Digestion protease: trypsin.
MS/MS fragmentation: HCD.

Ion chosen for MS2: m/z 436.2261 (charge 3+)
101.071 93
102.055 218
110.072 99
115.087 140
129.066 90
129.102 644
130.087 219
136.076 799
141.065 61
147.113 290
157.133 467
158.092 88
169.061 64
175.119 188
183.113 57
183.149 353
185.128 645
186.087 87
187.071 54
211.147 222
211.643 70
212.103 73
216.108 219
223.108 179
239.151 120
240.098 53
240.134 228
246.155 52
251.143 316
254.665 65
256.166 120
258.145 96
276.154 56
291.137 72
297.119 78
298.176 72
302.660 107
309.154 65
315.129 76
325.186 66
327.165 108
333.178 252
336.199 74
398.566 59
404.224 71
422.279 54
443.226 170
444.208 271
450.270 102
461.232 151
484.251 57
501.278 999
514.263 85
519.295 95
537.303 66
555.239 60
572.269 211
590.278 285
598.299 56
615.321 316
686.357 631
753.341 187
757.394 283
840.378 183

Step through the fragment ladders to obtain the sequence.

Precursor neutral mass is 1305.656 Da (m/z 436.2261, charge state 3+).

y series, reading in from the C-terminus, initial value water plus a proton (19.018):
y1 147.113: +128.095 = K
y2 276.154: +129.041 = E
y3 333.178: +57.024 = G
y4 461.232: +128.054 = Q
y5 590.278: +129.046 = E
y6 753.341: +163.063 = Y
y7 840.378: +87.037 = S
What is left from the last y ion to MH+: 466.29 = a gap (residues unknown)

Combined: [466.29]SYEQGEK. These steps give only the mass of each gap.

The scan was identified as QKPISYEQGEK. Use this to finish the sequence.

The gap of 466.29 is QKPI, calculated 466.290.
Total: 1305.656 Da calculated, 1305.656 Da from the precursor.

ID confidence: very strong
Annotation: 136.076 (imm(Y)), 129.102 (y1-H2O), 147.113 (y1), 590.278 (y5), 444.208 (y4-NH3), 333.178 (y3), 240.134 (b2-NH3), 130.087 (y1-NH3), 102.055 (imm(E)), 572.269 (y5-H2O), 753.341 (y6), 840.378 (y7), 443.226 (y4-H2O), 461.232 (y4), 239.151 (b2-H2O), 450.270 (b4-NH3), 258.145 (y2-H2O), 101.071 (a1), 297.119 (int. EQG-H2O), 315.129 (int. EQG), 336.199 (b3-H2O), 298.176 (int. PIS), 537.303 (b5-NH3), 276.154 (y2)